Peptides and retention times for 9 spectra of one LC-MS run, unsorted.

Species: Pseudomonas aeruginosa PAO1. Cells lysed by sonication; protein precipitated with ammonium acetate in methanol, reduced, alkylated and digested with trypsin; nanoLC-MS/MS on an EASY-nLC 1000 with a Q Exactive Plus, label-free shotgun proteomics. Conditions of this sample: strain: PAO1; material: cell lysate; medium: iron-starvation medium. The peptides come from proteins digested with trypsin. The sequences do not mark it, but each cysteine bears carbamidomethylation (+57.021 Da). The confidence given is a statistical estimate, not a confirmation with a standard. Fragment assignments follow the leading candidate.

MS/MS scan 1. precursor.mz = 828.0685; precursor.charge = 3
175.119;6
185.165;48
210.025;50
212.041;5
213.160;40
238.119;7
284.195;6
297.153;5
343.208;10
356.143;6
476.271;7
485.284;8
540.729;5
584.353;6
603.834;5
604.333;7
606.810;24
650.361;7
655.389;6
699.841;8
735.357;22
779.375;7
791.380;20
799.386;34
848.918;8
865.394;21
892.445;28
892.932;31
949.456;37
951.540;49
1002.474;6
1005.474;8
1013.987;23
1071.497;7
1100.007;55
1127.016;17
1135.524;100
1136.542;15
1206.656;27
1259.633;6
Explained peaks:
mz,ion
175.119,y1
650.361,y6
606.810,y11^2
699.841,y13^2
735.357,y14^2
799.386,y15^2
848.918,y16^2
892.445,y17^2
949.456,y18^2
1013.987,y19^2
1071.497,y20^2
1100.007,y21^2
1135.524,y22^2
213.160,b2
284.195,b3
1005.474,y19-NH3^2
1127.016,y22-NH3^2
185.165,a2
Peptide: VLAGDENSVQAADSFGRDASLFGR, 0.99
Eluted at 111.2 min

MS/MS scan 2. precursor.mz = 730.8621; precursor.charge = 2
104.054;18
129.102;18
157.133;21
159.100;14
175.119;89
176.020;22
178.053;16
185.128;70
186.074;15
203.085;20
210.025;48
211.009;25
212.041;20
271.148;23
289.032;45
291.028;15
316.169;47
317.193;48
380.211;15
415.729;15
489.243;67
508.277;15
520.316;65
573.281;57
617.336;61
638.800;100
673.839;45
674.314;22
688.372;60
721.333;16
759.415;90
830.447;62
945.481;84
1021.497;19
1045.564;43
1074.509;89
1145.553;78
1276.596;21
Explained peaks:
mz,ion
175.119,y1
317.193,y3
489.243,y5
617.336,y6
688.372,y7
759.415,y8
380.211,y8^2
830.447,y9
415.729,y9^2
945.481,y10
1074.509,y11
1145.553,y12
573.281,y12^2
1276.596,y13
638.800,y13^2
674.314,y14^2
185.128,b2
316.169,b3
157.133,a2
203.085,internal-AM
104.054,immonium M
Peptide: LAMAEDAAAKGDAAR, 0.99
Eluted at 50.4 min

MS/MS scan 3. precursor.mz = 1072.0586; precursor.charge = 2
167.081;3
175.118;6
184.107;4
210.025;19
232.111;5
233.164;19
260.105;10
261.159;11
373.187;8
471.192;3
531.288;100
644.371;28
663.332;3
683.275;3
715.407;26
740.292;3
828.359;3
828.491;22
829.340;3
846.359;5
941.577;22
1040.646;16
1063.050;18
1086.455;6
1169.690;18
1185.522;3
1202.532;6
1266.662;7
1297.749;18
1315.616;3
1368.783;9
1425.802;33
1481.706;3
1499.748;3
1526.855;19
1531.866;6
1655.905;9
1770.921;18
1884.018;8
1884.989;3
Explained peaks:
mz,ion
175.118,y1
531.288,y5
644.371,y6
715.407,y7
828.491,y8
941.577,y9
1040.646,y10
1169.690,y11
1297.749,y12
1368.783,y13
1425.802,y14
1526.855,y15
1655.905,y16
1770.921,y17
1884.018,y18
260.105,b2
373.187,b3
846.359,b8
1202.532,b11
1315.616,b12
1499.748,b14
471.192,b4-NH3
828.359,b8-H2O
829.340,b8-NH3
232.111,a2
1063.050,precursor-H2O^2
Peptide: QMIDETGAQEVLLAIPSATR, 0.99
Eluted at 119.1 min

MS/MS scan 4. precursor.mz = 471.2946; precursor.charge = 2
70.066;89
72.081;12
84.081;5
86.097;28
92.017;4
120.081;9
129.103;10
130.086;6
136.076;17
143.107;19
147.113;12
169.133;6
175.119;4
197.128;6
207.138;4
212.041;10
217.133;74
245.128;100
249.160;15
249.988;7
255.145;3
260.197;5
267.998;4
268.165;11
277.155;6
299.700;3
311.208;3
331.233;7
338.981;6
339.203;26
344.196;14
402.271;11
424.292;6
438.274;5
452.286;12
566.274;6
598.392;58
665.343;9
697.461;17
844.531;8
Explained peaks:
mz,ion
147.113,y1
260.197,y2
331.233,y3
402.271,y4
598.392,y6
299.700,y6^2
697.461,y7
844.531,y8
245.128,b2
344.196,b3
129.103,y1-H2O
130.086,y1-NH3
217.133,a2
169.133,internal-VP-CO
197.128,internal-VP
268.165,internal-PVA
339.203,internal-PVAA
452.286,internal-PVAAL
70.066,immonium P
72.081,immonium V
84.081,immonium K-NH3
86.097,immonium L/I
120.081,immonium F
Peptide: PFVPVAALK, 0.99
Eluted at 87.4 min

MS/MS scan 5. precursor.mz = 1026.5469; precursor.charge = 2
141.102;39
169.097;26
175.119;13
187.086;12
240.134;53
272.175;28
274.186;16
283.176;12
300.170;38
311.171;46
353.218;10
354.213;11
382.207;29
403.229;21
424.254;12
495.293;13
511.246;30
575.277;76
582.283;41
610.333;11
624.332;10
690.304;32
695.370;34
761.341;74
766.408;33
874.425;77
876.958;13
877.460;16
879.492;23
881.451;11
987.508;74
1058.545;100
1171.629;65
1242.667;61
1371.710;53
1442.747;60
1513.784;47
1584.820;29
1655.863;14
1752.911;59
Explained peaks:
mz,ion
175.119,y1
274.186,y2
403.229,y3
575.277,y5
690.304,y6
761.341,y7
874.425,y8
987.508,y9
1058.545,y10
1171.629,y11
1242.667,y12
1371.710,y13
1442.747,y14
1513.784,y15
1584.820,y16
1655.863,y17
1752.911,y18
876.958,y18^2
300.170,b2
610.333,b6
881.451,b9
272.175,a2
141.102,internal-PA-CO
169.097,internal-PA
240.134,internal-PAA
311.171,internal-PAAA
382.207,internal-PAAAA
511.246,internal-PAAAAE
877.460,y18^2 iso1
Peptide: LWPAAAAEALALLADGDEVR, 0.99
Eluted at 131.3 min

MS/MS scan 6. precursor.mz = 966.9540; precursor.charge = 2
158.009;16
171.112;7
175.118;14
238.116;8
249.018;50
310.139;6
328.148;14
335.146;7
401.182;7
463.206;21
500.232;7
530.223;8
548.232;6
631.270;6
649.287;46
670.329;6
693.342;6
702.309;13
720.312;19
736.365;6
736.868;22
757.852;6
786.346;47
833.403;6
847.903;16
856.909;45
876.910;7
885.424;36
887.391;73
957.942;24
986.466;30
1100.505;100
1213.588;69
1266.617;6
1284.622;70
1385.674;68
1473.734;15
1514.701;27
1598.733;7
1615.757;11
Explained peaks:
mz,ion
175.118,y1
335.146,y2
463.206,y3
786.346,y5
887.391,y6
986.466,y7
1100.505,y8
1213.588,y9
1385.674,y11
693.342,y11^2
1514.701,y12
757.852,y12^2
1615.757,y13
856.909,y14^2
885.424,y15^2
548.232,b5
649.287,b6
720.312,b7
833.403,b8
1284.622,b12
1598.733,b14
847.903,y14-H2O^2
876.910,y15-NH3^2
401.182,b4-H2O
530.223,b5-H2O
631.270,b6-H2O
702.309,b7-H2O
1266.617,b12-H2O
957.942,precursor-H2O^2
310.139,internal-PTE-H2O
328.148,internal-PTE
500.232,internal-PTETA
Peptide: YGPTETAINVTHWQCR, 0.99
Eluted at 94.3 min

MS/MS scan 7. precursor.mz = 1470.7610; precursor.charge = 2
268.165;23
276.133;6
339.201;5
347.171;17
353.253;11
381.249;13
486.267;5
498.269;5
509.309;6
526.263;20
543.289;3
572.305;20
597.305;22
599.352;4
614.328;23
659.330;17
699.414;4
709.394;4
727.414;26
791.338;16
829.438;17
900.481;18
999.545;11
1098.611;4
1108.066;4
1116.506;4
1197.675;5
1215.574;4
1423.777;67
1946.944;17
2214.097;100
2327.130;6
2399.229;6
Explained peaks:
mz,ion
572.305,y5
659.330,y6
829.438,y8
900.481,y9
999.545,y10
1098.611,y11
1197.675,y12
1423.777,y14
1946.944,y18
2214.097,y21
276.133,b2
347.171,b3
543.289,b5
614.328,b6
727.414,b7
526.263,b5-NH3
597.305,b6-NH3
709.394,b7-H2O
699.414,a7
268.165,internal-APV
339.201,internal-APVA
381.249,internal-PVAI
Peptide: QFAPVAIPAVCFTDPEVVVAGLSPEQAK, 0.99
Eluted at 126.0 min

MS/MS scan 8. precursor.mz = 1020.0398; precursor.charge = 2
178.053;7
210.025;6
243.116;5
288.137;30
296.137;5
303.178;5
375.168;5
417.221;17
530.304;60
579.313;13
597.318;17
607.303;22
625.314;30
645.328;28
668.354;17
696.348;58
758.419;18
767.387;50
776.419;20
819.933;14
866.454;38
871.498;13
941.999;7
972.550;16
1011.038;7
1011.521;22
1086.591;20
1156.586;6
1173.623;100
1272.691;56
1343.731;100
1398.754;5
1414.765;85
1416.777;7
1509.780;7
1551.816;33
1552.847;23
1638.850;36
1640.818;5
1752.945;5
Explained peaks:
mz,ion
303.178,y2
417.221,y3
530.304,y4
645.328,y5
758.419,y6
871.498,y7
972.550,y8
1086.591,y9
1173.623,y10
1272.691,y11
1343.731,y12
1414.765,y13
1551.816,y14
776.419,y14^2
1638.850,y15
819.933,y15^2
941.999,y17^2
288.137,b3
625.314,b6
696.348,b7
767.387,b8
866.454,b9
1509.780,b15
1156.586,y10-NH3
607.303,b6-H2O
597.318,a6
668.354,a7
1011.038,precursor-H2O^2
1011.521,precursor-NH3^2
296.137,internal-SHA
Peptide: GVMLSHAAVSNTLLDINQR, 0.99
Eluted at 108.1 min

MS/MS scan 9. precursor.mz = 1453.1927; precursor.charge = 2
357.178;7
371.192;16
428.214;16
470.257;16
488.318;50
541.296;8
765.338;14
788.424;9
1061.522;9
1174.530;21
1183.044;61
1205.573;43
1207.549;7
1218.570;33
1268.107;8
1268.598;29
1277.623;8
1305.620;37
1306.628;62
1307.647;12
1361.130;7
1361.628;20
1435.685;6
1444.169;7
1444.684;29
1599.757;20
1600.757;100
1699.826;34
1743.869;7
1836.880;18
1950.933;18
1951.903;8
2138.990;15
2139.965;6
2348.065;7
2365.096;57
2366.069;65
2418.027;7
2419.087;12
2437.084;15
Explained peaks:
mz,ion
488.318,y4
788.424,y7
1061.522,y10
1205.573,y12
1306.628,y13
1600.757,y15
1699.826,y16
1836.880,y17
1950.933,y18
2138.990,y20
2365.096,y22
1183.044,y22^2
1218.570,y23^2
1268.107,y24^2
1361.130,y26^2
371.192,b4
470.257,b5
541.296,b6
1305.620,b13
1599.757,b15
2348.065,y22-NH3
1174.530,y22-NH3^2
2419.087,y23-NH3
1277.623,a13
1444.684,precursor-NH3^2
357.178,internal-ADVA
1361.628,y26^2 iso1
Peptide: AIADVAPEGMNHVFFTGSGSEANDTVLR, 0.99
Eluted at 114.0 min